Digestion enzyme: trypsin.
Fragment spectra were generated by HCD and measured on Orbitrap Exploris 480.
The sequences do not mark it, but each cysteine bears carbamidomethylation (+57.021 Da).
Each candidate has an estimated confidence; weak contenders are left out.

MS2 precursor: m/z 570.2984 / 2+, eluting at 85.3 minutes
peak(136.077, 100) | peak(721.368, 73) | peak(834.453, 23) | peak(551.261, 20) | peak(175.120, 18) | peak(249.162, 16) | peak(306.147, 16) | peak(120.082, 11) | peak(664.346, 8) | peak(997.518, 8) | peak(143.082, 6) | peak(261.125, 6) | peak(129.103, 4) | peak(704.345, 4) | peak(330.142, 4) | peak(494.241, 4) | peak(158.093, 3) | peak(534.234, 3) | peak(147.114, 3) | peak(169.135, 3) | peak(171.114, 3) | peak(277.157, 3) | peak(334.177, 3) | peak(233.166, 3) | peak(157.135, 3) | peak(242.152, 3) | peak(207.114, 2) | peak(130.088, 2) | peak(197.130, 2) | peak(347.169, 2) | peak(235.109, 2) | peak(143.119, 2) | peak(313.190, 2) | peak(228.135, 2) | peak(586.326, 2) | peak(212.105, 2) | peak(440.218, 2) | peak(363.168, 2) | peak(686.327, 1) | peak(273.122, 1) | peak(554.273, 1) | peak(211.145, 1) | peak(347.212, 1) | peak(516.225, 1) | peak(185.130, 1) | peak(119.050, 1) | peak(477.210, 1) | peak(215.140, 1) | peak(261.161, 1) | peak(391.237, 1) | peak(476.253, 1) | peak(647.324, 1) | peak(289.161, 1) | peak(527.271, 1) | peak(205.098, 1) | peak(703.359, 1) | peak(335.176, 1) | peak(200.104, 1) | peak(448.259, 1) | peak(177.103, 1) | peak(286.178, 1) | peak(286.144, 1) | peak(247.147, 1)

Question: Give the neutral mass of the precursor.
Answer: From (m/z − 1.00728) × 2 we get 1138.582 Da.

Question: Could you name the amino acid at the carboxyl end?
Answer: R (arginine).

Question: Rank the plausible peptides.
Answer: AAYIGLGFGDR
Chance of being right: 99%

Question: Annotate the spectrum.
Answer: 120.08 imm F, 136.08 imm Y, 143.08 b2, 143.12 int. IG-CO, 158.09 y1-NH3, 171.11 int. IG, 175.12 y1, 177.10 int. GF-CO, 205.10 int. GF, 207.11 int. AY-CO, 228.14 int. GLG, 235.11 int. AY, 249.16 int. YI-CO, 273.12 y2-NH3, 277.16 int. YI, 306.15 b3, 330.14 y3-NH3, 334.18 int. YIG, 347.17 y3, 448.26 a5, 476.25 b5, 477.21 y4-NH3, 494.24 y4, 534.23 y5-NH3, 551.26 y5, 647.32 y6-NH3, 664.35 y6, 703.36 y7-H2O, 704.35 y7-NH3, 721.37 y7, 834.45 y8, 997.52 y9

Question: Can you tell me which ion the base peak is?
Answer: The ion imm Y gives the peak at m/z 136.077; it corresponds to the immonium ion of tyrosine.

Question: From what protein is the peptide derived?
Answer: NECAP PHear domain-containing protein (A0A8R2LX44), residues 100 to 110.